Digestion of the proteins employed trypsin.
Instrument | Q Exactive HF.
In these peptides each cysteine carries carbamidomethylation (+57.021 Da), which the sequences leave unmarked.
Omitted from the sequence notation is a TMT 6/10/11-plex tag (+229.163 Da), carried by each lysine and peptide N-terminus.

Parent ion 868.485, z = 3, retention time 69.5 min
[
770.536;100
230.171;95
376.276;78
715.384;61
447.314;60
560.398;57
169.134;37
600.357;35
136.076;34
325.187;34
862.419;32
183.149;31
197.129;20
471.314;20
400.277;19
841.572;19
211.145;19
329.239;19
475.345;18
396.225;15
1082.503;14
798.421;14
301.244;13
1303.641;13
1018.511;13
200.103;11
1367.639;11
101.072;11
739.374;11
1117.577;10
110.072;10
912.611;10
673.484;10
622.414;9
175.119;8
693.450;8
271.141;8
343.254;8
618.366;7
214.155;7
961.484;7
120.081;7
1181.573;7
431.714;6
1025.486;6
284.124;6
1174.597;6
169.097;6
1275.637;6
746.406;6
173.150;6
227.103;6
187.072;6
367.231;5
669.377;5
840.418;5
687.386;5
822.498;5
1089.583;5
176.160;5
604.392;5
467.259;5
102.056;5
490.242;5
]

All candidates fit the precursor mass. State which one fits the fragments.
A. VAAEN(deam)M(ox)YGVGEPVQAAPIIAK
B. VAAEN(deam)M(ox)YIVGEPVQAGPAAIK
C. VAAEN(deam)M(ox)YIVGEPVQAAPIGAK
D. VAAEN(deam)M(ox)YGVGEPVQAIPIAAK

Answer: A
How many b and y ions match? 17 for A, 9 for B, 9 for C and 14 for D.

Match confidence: 0.99
Annotation: {"y1": 376.28, "y2": 447.31, "y3": 560.40, "y4": 673.48, "y5": 770.54, "y6": 841.57, "y7": 912.61, "b1": 329.24, "b2": 400.28, "b3": 471.31, "b4": 600.36, "b5": 715.38, "b6": 862.42, "b7": 1025.49, "b8": 1082.50, "b9": 1181.57, "b11": 1367.64, "b6-64": 798.42, "b7-64": 961.48, "b8-64": 1018.51, "b9-64": 1117.58, "b10-64": 1174.60, "b11-64": 1303.64, "a1": 301.24, "a5": 687.39, "internal AP": 169.10, "internal PV-28": 169.13, "internal PI-28": 183.15, "internal GE": 187.07, "internal PV": 197.13, "internal QA": 200.10, "internal PI": 211.15, "internal EP": 227.10, "internal QAA": 271.14, "internal GEP": 284.12, "internal PVQ": 325.19, "internal PVQA": 396.23, "internal PVQAA": 467.26, "immonium Q": 101.07, "immonium E": 102.06, "immonium Y": 136.08, "whole tag": 230.17}